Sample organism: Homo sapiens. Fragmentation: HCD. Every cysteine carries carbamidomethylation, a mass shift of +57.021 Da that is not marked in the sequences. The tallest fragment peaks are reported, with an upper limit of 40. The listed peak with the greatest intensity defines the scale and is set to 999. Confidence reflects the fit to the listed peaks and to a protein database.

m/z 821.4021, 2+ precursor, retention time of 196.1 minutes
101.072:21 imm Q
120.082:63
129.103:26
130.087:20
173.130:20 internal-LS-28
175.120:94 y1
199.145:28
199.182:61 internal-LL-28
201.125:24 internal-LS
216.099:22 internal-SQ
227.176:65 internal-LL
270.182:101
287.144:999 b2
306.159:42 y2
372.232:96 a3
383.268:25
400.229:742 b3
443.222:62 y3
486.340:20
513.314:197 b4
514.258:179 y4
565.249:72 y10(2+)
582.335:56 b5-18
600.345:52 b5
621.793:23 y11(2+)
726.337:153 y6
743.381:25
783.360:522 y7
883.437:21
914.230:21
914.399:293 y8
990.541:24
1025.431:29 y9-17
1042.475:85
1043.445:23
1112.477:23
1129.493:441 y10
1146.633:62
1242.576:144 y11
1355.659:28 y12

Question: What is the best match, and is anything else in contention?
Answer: [Acetyl]-MLLLSQMGPDAHMR
Reliability: 99%